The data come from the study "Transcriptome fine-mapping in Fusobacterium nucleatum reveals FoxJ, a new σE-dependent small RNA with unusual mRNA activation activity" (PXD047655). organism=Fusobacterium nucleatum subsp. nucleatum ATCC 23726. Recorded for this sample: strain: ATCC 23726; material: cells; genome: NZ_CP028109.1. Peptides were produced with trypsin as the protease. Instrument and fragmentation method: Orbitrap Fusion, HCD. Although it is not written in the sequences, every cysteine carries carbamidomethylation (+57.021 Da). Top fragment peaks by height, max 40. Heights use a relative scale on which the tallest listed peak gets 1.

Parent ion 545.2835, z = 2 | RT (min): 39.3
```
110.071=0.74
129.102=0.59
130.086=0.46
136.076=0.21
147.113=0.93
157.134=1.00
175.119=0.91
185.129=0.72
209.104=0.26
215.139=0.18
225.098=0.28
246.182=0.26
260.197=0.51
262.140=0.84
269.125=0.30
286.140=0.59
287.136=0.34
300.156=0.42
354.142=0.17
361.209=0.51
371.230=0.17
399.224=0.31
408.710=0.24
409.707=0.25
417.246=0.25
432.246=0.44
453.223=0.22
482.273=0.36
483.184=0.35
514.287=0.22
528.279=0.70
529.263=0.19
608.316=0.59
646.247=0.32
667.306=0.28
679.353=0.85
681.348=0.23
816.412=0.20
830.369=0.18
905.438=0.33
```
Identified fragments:
- 147.11: y1
- 260.20: y2
- 681.35: y5
- 409.71: y6++
- 905.44: y7
- 453.22: y7++
- 185.13: b2
- 667.31: b6
- 830.37: b7
- 129.10: y1-H2O
- 130.09: y1-NH3
- 157.13: a2
- 354.14: int(SHE)
- 483.18: int(SHEE)
- 110.07: imm(H)
- 136.08: imm(Y)
Sequence: AISHEEYIK
Chance of being right: 99%
Precursor error: +2.0 ppm
Share of listed intensity explained: 42%
Protein: Methyltransferase domain protein (HMPREF0397_1776, D5REZ1)
Residues: 25-33
Taxon: Fusobacterium nucleatum
Residues the ladder does not order: A1-I2